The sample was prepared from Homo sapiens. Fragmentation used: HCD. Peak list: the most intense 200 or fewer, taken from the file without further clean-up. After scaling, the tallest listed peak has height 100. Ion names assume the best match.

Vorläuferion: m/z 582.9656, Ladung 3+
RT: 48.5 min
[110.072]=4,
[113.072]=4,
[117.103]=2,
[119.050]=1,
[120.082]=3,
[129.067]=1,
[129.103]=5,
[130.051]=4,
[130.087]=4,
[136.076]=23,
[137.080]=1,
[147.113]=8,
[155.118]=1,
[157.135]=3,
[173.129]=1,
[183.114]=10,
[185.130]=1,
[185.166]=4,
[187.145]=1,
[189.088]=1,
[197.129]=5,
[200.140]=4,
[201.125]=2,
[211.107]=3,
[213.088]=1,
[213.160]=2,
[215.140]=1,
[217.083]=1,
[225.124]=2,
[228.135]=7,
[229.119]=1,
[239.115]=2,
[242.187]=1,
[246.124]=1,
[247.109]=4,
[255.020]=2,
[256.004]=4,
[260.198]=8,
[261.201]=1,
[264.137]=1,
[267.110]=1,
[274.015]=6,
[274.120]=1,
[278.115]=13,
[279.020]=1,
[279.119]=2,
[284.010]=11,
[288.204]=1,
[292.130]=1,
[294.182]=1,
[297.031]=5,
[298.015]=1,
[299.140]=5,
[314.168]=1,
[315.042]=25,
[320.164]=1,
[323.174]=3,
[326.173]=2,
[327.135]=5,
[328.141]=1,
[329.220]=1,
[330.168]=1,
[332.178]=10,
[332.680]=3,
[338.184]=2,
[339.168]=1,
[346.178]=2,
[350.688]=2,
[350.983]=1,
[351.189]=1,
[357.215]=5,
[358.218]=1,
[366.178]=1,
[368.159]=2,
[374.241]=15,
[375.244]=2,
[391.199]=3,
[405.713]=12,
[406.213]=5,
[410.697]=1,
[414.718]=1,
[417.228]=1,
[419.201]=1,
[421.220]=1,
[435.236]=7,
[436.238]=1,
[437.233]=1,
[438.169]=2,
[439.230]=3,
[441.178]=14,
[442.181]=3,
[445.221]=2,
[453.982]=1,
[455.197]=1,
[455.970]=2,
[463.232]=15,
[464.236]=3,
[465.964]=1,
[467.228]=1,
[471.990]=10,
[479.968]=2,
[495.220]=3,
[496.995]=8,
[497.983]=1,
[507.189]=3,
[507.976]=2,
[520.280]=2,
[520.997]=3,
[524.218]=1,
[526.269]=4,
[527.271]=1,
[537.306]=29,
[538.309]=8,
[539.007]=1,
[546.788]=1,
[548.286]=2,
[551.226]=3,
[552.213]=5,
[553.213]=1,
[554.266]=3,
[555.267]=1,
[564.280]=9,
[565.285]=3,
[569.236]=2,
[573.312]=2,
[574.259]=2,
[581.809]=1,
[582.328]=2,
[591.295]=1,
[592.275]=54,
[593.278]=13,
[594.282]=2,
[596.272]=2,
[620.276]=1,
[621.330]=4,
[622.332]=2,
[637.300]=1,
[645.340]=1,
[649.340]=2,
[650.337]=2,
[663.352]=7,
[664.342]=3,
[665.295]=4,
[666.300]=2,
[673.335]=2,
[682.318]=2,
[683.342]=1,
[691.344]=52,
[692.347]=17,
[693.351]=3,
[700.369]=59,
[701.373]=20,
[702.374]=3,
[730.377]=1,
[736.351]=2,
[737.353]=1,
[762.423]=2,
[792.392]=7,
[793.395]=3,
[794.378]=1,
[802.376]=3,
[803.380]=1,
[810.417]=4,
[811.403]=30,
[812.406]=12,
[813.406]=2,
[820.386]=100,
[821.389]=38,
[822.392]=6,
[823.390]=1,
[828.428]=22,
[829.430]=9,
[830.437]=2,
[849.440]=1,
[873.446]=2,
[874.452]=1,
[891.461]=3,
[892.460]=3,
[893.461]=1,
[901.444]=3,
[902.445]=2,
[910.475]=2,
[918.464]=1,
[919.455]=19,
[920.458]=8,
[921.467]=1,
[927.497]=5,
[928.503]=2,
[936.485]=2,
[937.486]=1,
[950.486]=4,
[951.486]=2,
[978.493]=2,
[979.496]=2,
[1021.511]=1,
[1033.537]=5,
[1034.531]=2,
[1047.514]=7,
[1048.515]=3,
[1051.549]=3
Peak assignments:
y1 +K 147.113
y2 +I 260.198
y3 +N 374.241
y4 +Y 537.306
y5 +Y 700.369
y5^2 350.688
y6 +Q 828.428
y6^2 414.718
y7 +V 927.497
b2 +[Gln->pyro-Glu]-QL 225.124
b3 +T 326.173
b4 +H 463.232
b5 +E 592.275
b6 +V 691.344
b6^2 346.178
b7 +E 820.386
b7^2 410.697
b8 +V 919.455
b9 +Q 1047.514
y1-H2O 129.103
y1-NH3 130.087
y2-H2O 242.187
y3-NH3 357.215
y4-NH3 520.280
y5-NH3 683.342
y6-NH3 811.403
y7-NH3 910.475
b4-H2O 445.221
b5-H2O 574.259
b6-H2O 673.335
b7-H2O 802.376
b8-H2O 901.444
a2 197.129
a4 435.236
a5 564.280
a6 663.352
a7 792.392
a8 891.461
int LT-CO 187.145
int VQ-CO 200.140
int EV-CO 201.125
int EV-H2O 211.107
int LT 215.140
int VQ 228.135
int EV 229.119
int TH 239.115
int QY-CO 264.137
int HE 267.110
int YN 278.115
int QY 292.130
int YY-CO 299.140
int YY 327.135
int HEV 366.178
int THE 368.159
int VQY 391.199
int YYN 441.178
int QYY 455.197
int THEV 467.228
int HEVE 495.220
int VQYY 554.266
int QYYN 569.236
imm. H 110.072
imm. Y 136.076
imm. Y+i 137.080
y2+i 261.201
int YN+i 279.119
int YY+i 328.141
y5^2+i 351.189
y3-NH3+i 358.218
y3+i 375.244
a4+i 436.238
int YYN+i 442.181
b4+i 464.236
y4+i 538.309
int VQYY+i 555.267
a5+i 565.285
b5+i 593.278
b5+2i 594.282
b6+i 692.347
b6+2i 693.351
y5+i 701.373
y5+2i 702.374
a7+i 793.395
b7-H2O+i 803.380
y6-NH3+i 812.406
y6-NH3+2i 813.406
b7+i 821.389
b7+2i 822.392
b7+3i 823.390
y6+i 829.430
y6+2i 830.437
a8+i 892.460
a8+2i 893.461
b8-H2O+i 902.445
b8+i 920.458
b8+2i 921.467
y7+i 928.503
b9+i 1048.515
Best candidate: [Gln->pyro-Glu]-QLTHEVEVQYYNIK 0.99
Elemental formula: C80H119N19O25
Monoisotopic mass: 1745.8625 Da
Explained intensity: 74%
Backbone bonds with an ion: 12 of 13